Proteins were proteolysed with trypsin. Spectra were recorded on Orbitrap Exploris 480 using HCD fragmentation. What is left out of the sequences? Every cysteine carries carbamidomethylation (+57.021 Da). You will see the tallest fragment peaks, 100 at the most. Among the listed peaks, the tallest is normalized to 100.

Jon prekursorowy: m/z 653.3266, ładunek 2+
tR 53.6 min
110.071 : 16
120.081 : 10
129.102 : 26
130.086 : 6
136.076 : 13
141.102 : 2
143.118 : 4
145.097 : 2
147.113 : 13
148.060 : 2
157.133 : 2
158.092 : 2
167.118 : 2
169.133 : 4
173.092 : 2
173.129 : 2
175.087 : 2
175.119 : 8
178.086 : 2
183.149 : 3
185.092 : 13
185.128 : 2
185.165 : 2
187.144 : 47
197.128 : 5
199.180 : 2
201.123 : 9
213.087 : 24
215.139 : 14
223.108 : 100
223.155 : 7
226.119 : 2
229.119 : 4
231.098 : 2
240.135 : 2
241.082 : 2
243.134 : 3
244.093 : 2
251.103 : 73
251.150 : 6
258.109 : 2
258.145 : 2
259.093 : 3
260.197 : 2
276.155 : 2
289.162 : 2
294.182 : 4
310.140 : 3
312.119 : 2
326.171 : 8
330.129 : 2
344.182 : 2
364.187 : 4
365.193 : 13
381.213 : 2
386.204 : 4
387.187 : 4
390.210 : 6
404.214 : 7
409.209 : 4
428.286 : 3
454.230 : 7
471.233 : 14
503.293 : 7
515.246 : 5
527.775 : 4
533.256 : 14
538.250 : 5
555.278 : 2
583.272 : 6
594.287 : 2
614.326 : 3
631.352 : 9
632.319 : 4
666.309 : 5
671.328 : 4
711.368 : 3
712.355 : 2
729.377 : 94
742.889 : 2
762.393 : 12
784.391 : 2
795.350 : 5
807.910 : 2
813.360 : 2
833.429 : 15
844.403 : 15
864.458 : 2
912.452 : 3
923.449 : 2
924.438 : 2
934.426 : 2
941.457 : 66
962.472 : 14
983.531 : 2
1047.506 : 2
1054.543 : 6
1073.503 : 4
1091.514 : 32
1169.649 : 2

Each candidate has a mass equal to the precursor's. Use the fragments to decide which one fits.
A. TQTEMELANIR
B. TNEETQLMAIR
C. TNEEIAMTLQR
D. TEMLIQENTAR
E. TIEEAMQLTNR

E fits best. Ion types: b and y; matched: 1 for A, 1 for B, 1 for C, 2 for D and 11 for E.

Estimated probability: 99%
What each peak is:
- 175.119: y1
- 289.162: y2
- 390.210: y3
- 503.293: y4
- 631.352: y5
- 762.393: y6
- 833.429: y7
- 962.472: y8
- 1091.514: y9
- 215.139: b2
- 344.182: b3
- 158.092: y1-NH3
- 614.326: y5-NH3
- 1073.503: y9-H2O
- 594.287: y10-NH3++
- 197.128: b2-H2O
- 326.171: b3-H2O
- 187.144: a2
- 312.119: int EEA-H2O
- 330.129: int EEA
Likely co-fragmented peptide: SYLPDPVEQEK (2+, m/z 652.82): y1 147.113, b2 251.103, y2 276.155, b3 364.187, y3 404.214, y4 533.256, y6 729.377, y7 844.403, y8 941.457, y9 1054.543